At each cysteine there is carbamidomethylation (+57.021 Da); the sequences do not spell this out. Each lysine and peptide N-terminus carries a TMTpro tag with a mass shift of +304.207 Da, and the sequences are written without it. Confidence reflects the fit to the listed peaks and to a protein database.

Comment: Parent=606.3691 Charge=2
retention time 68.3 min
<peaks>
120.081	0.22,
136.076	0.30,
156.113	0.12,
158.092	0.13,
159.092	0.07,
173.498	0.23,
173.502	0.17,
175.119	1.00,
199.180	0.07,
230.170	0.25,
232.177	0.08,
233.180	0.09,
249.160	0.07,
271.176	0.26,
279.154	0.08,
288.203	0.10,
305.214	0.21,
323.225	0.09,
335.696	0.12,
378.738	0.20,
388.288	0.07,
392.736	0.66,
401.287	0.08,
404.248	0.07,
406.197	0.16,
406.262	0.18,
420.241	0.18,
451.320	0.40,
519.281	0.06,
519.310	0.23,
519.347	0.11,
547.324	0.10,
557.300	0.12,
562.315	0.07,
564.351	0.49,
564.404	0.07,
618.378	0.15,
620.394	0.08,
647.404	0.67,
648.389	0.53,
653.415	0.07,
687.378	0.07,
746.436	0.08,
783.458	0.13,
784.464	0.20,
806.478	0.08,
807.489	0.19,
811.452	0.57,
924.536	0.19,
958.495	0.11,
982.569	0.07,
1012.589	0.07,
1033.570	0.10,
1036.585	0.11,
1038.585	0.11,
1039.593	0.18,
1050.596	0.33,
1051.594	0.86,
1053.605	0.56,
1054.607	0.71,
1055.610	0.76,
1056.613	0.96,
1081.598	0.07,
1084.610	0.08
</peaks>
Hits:
1) TLEYLIR (50%)
2) TLEYLLR (50%)
These differ only by I and L, which have the same mass.
Neutral mass: 1210.724 Da
Fragment assignments (top candidate): 136.076 is imm Y, 158.092 is y1-NH3, 175.119 is y1, 271.176 is y2-NH3, 288.203 is y2, 305.214 is tag ion, 401.287 is y3, 406.197 is int(LEY), 406.262 is b1, 519.281 is int(LEYL), 519.347 is b2, 547.324 is y4-NH3, 564.351 is y4, 620.394 is a3, 648.389 is b3, 783.458 is a4, 806.478 is y6, 811.452 is b4, 924.536 is b5

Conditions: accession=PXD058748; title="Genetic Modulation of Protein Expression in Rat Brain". The biological material was derived from Rattus norvegicus. Sample details: material: whole brain. The proteins were cleaved with trypsin. Fragment spectra were generated by HCD and measured on Orbitrap Fusion.